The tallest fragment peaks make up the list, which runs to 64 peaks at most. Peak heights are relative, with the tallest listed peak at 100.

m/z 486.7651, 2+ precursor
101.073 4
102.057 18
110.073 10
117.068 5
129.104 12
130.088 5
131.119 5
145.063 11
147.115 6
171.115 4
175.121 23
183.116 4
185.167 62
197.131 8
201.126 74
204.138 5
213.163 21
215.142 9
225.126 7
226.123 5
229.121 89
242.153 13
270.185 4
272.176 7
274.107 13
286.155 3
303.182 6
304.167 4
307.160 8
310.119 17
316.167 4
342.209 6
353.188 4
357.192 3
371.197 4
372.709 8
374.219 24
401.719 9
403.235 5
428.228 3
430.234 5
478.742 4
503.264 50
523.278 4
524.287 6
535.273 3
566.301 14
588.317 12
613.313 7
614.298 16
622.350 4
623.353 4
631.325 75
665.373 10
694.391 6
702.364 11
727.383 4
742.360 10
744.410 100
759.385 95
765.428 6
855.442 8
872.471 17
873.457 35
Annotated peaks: y1 +R = 175.12; y2 +Q = 303.18; y3 +A = 374.22; y4 +E = 503.26; y5 +Q = 631.33; y5 2+ = 316.17; y6 +I = 744.41; y6 2+ = 372.71; y7 +E = 873.46; b2 +VE = 229.12; b3 +I = 342.21; y2-NH3 = 286.16; y3-NH3 = 357.19; y5-H2O = 613.31; y5-NH3 = 614.30; y5-H2O 2+ = 307.16; y6-NH3 = 727.38; y7-H2O = 855.44; y7-H2O 2+ = 428.23; a2 = 201.13; int IQ = 242.15; int EIQ-H2O = 353.19; int EIQ = 371.20; Imm-Q = 101.07; Imm-E = 102.06
Best candidate: VEIQEAQR
Reliability: 0.99
Formula: C40H69N13O15 | Precursor mass error: +12.4 ppm | Cleavages seen: 7 of 7 | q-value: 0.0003 | Neutral mass: 971.516 Da | Stretches of unproven order: none
Probably mixed in: VLGNGQVER, charge 2, m/z 486.27; its peaks: b2 = 213.16; b3 = 270.19; y2 = 304.17; y3 = 403.24; y5 = 588.32; y6 = 702.36; y7 = 759.39; y8 = 872.47

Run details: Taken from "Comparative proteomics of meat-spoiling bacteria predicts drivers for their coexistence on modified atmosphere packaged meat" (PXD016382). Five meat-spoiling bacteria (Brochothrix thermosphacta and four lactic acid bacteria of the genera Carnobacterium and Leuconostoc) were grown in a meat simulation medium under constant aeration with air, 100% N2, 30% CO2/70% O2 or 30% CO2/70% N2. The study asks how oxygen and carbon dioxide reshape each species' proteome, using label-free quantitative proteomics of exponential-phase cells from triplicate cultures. The sample: material: bacterial cells; medium: meat simulation medium; time: exponential growth phase. The protease here was trypsin. MS/MS on Q Exactive HF-X, fragmentation by HCD.